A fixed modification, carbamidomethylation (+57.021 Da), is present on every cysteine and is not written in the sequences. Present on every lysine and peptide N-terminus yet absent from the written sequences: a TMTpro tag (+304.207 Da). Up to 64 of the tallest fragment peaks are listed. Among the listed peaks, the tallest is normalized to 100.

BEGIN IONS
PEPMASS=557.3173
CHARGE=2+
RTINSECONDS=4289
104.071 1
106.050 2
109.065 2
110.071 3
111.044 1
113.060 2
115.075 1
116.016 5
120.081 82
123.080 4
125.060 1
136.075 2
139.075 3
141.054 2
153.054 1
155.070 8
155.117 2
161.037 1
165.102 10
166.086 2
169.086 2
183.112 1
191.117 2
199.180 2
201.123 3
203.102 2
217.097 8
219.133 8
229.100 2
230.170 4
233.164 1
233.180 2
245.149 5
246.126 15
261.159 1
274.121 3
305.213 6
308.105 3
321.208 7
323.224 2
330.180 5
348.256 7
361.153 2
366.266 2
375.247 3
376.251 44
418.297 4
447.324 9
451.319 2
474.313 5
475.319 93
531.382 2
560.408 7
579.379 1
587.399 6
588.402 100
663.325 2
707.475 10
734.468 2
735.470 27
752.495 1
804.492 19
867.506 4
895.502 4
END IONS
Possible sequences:
  AVLFCLS | 65%
  AVIFCLS | 35%
Mass alone cannot separate the I and L versions.
Identified fragments for the leading candidate:
ion	m/z
y1	106.050
F immonium	120.081
y2-H2O	201.123
y2	219.133
int. LF-CO	233.164
int. CL-CO	246.126
int. LF	261.159
int. CL	274.121
cleaved tag	305.213
int. FC	308.105
a1	348.256
y3-H2O	361.153
b1	376.251
a2	447.324
b2	475.319
a3	560.408
b3	588.402
a4	707.475
b4	735.470
a5	867.506
b5	895.502

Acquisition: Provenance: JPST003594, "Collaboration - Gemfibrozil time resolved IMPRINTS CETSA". The origin of the sample is Homo sapiens. Time-resolved IMPRINTS-CETSA (thermal shift proteomics) study of PC3 prostate cancer cells treated with 1 mM gemfibrozil, to find proteins whose thermal stability changes over time after treatment. DMSO control and four treatment times (30 min, 2 h, 6 h, 12 h) in three biological replicates were TMT16-multiplexed per heating temperature and fractionated before LC-MS. Experimental condition: strain: PC3; fraction: 18. The sample was digested using trypsin. For these measurements the instrument was Q Exactive and fragmentation was done by HCD.